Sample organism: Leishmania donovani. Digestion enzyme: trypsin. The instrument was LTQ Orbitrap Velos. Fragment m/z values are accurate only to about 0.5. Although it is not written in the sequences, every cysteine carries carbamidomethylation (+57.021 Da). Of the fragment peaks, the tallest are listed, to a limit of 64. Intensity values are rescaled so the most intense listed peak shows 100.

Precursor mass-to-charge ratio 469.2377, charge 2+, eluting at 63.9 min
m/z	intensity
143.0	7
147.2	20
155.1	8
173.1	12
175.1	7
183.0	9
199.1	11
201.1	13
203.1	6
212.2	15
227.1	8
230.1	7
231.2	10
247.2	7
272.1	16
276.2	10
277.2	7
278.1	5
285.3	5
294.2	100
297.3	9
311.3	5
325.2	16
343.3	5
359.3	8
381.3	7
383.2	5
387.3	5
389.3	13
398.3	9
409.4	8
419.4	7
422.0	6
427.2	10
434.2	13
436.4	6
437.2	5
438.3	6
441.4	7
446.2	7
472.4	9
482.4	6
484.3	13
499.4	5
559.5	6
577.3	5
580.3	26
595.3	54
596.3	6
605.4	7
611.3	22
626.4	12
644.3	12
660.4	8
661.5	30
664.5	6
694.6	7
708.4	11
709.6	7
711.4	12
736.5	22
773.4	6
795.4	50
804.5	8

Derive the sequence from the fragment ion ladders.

The neutral mass is 936.461 Da for the 2+ precursor at m/z 469.2377.

Starting from water plus a proton (19.018), the y series reads from the C-terminus:
y1 147.2: +128.2 = K/Q
y2 294.2: +147.0 = F
y3 409.4: +115.2 = D
y 595.3: +185.9 = a gap that could be W, or A + D, or E + G, or S + V
y 708.4: +113.1 = L/I
y 795.4: +87.0 = S
Gap from the last y ion to MH+: 142.1 = maybe A + A

b series from the N-terminal end, starting value H+ (1.007):
b2 143.0: +142.0 = maybe A + A
b3 230.1: +87.1 = S
b4 343.3: +113.2 = L/I
b 644.3: +301.0 = a gap that could be D + W
The gap from the last b ion to the whole peptide (MH+, less water) is 275.2, which corresponds to a gap that could be C(+57.02) + D, or F + K/Q, or K/Q + M(+15.99)

Partial sequence: <gap 142.0>SL<gap 185.9>DF(K/Q). L stands for leucine or isoleucine, which have the same mass.

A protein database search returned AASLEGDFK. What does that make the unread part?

AA weighs 142.074, for the gap of 142.0.
EG weighs 186.064, for the gap of 185.9.
Total: 936.455 Da calculated, 936.461 Da from the precursor.

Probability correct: 99%
Annotated peaks:
y1 147.2
y2 294.2
y3 409.4
y5 595.3
y6 708.4
y7 795.4
y7++ 398.3
b2 143.0
b3 230.1
b4 343.3
b7 644.3
y2-H2O 276.2
y5-H2O 577.3
b3-H2O 212.2
b4-H2O 325.2
b8-H2O 773.4
y5 isotope 596.3